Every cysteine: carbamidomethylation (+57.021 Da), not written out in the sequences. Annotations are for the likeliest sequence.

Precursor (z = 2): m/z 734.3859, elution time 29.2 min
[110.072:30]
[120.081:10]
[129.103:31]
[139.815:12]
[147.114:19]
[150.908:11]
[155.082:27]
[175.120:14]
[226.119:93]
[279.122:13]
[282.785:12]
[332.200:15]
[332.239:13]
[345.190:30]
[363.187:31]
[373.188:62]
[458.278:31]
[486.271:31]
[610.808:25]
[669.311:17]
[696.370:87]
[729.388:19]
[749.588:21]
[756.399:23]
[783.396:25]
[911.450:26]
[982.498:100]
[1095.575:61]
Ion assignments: y1 at 147.114, y3 at 363.187, y6 at 696.370, y7 at 783.396, y8 at 911.450, y9 at 982.498, y10 at 1095.575, b2 at 155.082, b3 at 226.119, b4 at 373.188, b5 at 486.271, y1-H2O at 129.103, a4 at 345.190, a5 at 458.278, Imm-H at 110.072, Imm-F at 120.081
Shortlist:
1) PGAFLAQSPHVSEK: secure, 99%
PTMs: none | Formula: C66H102N18O20 | Monoisotopic mass: 1466.7518 Da | Mass error: +3.7 ppm | Share of listed intensity explained: 78% | Measured neutral mass: 1466.757 Da | Order not shown by the fragments: P1-G2, P9-V11, S12-E13

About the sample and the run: organism=Homo sapiens. Cleavage enzyme: trypsin. The fragments were produced by HCD.